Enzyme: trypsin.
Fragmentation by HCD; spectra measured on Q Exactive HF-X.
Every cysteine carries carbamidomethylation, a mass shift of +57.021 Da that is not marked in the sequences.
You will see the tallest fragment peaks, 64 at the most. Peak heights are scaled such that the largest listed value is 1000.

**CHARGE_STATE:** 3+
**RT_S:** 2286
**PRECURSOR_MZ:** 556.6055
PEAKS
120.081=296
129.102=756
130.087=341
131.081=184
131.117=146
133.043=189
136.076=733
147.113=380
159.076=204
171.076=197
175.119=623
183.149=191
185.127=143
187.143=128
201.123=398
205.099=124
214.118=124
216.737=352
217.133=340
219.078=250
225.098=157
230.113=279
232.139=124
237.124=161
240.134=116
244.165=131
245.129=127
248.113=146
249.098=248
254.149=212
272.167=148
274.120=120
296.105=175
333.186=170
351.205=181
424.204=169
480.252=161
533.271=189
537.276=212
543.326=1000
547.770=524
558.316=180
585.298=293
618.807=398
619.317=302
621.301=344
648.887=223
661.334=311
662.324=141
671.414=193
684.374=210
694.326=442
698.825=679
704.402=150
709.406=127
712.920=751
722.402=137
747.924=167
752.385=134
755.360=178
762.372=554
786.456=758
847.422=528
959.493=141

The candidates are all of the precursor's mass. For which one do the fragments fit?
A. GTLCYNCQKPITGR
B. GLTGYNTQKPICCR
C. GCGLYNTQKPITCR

A (GTLCYNCQKPITGR).

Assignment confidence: 0.99
Peak identities: 131.081 [a2] | 133.043 [C(cam) immonium] | 136.076 [Y immonium] | 159.076 [b2] | 175.119 [y1] | 232.139 [y2] | 244.165 [a3] | 254.149 [b3-H2O] | 272.167 [y5++] | 333.186 [y3] | 480.252 [y8++] | 537.276 [y9++] | 543.326 [y5] | 618.807 [y10++] | 671.414 [y6] | 698.825 [y11++] | 755.360 [y12++] | 959.493 [y8]